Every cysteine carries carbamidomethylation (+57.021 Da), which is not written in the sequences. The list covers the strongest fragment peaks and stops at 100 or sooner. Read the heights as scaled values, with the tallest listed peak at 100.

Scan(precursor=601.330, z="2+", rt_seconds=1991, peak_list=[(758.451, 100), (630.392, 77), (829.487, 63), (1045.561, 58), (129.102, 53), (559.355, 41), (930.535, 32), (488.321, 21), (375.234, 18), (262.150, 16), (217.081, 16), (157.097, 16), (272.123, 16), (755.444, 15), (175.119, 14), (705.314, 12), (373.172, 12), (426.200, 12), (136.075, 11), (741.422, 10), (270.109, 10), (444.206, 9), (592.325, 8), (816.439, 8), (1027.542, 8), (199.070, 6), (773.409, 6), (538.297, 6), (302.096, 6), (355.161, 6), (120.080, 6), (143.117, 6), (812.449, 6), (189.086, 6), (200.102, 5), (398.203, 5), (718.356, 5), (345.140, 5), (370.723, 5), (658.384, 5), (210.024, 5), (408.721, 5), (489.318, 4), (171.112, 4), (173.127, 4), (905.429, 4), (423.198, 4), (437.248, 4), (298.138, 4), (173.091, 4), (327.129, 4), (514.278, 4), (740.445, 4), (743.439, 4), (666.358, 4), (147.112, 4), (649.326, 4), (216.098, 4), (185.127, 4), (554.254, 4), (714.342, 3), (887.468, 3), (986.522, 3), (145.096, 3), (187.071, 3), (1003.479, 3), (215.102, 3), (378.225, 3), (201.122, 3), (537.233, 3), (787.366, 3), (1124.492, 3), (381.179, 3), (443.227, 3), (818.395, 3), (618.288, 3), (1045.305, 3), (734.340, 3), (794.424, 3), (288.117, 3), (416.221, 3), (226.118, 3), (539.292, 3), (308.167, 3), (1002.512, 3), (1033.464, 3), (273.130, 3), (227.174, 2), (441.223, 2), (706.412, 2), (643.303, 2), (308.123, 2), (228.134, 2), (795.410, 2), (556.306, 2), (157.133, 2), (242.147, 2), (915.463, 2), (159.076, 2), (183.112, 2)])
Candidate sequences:
  GVDTAQAALLSR [favoured]
Annotation:
y1 175.119
y2 262.150
y3 375.234
y4 488.321
y5 559.355
y6 630.392
y7 758.451
y8 829.487
y9 930.535
y10 1045.561
b2 157.097
b3 272.123
b4 373.172
b5 444.206
b7 643.303
b8 714.342
b11 1027.542
y7-18 740.445
y7-17 741.422
y7-18^2 370.723
y10-18^2 514.278
b4-18 355.161
b5-18 426.200
b6-18 554.254
a2 129.102
precursor-18^2 592.325
TA-28 internal 145.096
AL-28 internal 157.133
TA internal 173.091
LS-28 internal 173.127
LS-18 internal 183.112
AL internal 185.127
DT-28 internal 189.086
DT-18 internal 199.070
AQ internal 200.102
LS internal 201.122
VD internal 215.102
DT internal 217.081
LL internal 227.174
DTA-18 internal 270.109
DTA internal 288.117

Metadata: Enzymatic digestion was performed using trypsin. MS/MS on LTQ Orbitrap Elite, fragmentation by HCD.